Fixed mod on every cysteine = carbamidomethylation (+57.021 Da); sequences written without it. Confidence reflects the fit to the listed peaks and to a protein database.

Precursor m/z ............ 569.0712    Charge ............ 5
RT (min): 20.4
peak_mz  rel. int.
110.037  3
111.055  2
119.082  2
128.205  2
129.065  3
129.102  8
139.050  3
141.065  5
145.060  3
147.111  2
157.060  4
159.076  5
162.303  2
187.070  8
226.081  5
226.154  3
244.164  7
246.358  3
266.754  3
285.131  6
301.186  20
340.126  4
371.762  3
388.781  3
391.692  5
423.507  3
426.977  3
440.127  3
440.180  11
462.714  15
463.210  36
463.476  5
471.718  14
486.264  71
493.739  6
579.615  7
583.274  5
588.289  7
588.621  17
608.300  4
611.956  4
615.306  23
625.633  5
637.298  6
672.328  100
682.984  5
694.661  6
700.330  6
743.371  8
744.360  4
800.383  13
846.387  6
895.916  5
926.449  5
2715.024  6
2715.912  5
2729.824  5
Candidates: {"QNDGQRKDPSKNQGGGLSSSGAGEGQGPK": "90%"}
Modifications: none
Calculated mass: 2840.3397 Da
Error: -7.1 ppm
Explained intensity: 68%
Bond coverage: 9 of 28
From protein: Bifunctional glutamate/proline--tRNA ligase (EPRS1, P07814)
Residues: 981-1009
Taxon: Homo sapiens
Neutral mass: 2840.320 Da
Fragment ions:
- 129.065: internal-GA
- 129.102: y1-H2O
- 145.060: internal-SG
- 147.111: y1
- 159.076: internal-GE-CO
- 187.070: internal-GE
- 226.081: b2-NH3
- 226.154: y2-H2O
- 244.164: y2
- 301.186: y3
- 340.126: b3-H2O
- 391.692: y9-H2O^2+
- 462.714: b8-H2O^2+
- 463.210: b8-NH3^2+
- 471.718: b8^2+
- 486.264: y5
- 615.306: y6
- 672.328: y7
- 700.330: b21^3+
- 743.371: y8
- 800.383: y9

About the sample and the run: Source organism: Homo sapiens. The digestion used trypsin. Peptide fragmentation: HCD.